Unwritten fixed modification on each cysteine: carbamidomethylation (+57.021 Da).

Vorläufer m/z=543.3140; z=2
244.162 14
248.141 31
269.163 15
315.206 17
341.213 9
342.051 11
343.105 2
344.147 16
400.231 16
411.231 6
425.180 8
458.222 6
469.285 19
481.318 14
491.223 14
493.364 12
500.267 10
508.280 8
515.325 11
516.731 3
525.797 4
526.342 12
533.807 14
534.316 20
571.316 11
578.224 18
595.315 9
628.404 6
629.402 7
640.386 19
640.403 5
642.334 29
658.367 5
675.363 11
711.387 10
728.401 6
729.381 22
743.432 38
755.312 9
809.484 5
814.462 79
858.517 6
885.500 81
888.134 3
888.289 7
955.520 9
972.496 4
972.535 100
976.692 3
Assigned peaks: 244.162: y_2 +PK, 315.206: y_3 +A, 515.325: y_5 +SL, 628.404: y_6 +L, 743.432: y_7 +D, 814.462: y_8 +A, 885.500: y_9 +A, 972.535: y_10 +S, 458.222: b_5, 571.316: b_6 +L, 955.520: y_10-NH3, 534.316: p-H2O++
Putative IDs:
#1 ISAADLSLAPK: 0.99
Monoisotopic mass: 1084.6128 Da | Precursor error: +0.6 ppm | Explained intensity: 49% | Bond coverage: 8 of 10 | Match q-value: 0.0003 | Precursor neutral mass: 1084.613 Da

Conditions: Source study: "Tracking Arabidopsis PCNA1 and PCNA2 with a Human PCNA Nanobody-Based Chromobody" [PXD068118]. The sample analysed here came from Arabidopsis thaliana. Experimental condition: material: flower buds; treatment: pull-down with RFP-Trap; extract: formaldehyde cross-linked RFP-Trap immunoprecipitate. Proteins were subjected to digestion with trypsin. The measurements were made on timsTOF Pro 2.